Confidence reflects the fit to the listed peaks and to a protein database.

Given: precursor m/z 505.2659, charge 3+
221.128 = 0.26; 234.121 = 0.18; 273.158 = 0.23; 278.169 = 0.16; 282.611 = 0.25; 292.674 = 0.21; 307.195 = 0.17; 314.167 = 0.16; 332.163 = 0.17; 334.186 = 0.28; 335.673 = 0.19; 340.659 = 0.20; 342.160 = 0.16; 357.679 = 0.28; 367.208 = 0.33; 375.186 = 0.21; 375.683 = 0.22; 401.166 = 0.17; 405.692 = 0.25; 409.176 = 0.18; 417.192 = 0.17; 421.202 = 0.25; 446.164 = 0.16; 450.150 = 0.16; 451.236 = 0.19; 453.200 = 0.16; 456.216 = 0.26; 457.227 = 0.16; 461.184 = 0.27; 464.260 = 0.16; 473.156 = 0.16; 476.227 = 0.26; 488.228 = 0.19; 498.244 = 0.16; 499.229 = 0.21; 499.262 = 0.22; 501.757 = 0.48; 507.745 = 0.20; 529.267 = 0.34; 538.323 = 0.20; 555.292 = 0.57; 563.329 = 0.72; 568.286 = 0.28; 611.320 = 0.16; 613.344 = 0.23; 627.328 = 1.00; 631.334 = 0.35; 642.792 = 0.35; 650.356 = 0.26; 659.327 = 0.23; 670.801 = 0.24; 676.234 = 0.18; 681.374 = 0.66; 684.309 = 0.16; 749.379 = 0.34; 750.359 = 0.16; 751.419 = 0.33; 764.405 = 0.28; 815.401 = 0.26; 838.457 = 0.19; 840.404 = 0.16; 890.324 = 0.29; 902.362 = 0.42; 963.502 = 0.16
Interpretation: IHTFISTSPVHM[+15.9949]K (90%)
Matched intensity: 25% | Protein: 2-isopropylmalate synthase (leuA, B8H607) | Residues: 106-118 | Protein's organism: Caulobacter vibrioides | Precursor neutral mass: 1512.776 Da | Order not shown by the fragments: I1-F4, I5-S6, P9-K13
What each peak is:
314.167,y5++
334.186,b3-H2O
357.679,y6++
367.208,y3-CH4SO
499.262,b4
563.329,y5-CH4SO
627.328,y5
650.356,y6-CH4SO
681.374,b6-H2O
815.401,y7

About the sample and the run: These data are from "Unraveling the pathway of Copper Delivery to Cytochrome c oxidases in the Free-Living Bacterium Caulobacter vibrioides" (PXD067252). The sample was prepared from Caulobacter vibrioides NA1000. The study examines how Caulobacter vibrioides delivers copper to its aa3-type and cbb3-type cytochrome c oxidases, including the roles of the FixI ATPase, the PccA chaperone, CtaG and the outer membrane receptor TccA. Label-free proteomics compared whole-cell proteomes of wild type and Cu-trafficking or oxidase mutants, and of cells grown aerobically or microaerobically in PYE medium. Conditions of this sample: strain: NA1000; material: whole cells. Proteins were proteolysed with trypsin. The data come from timsTOF Pro.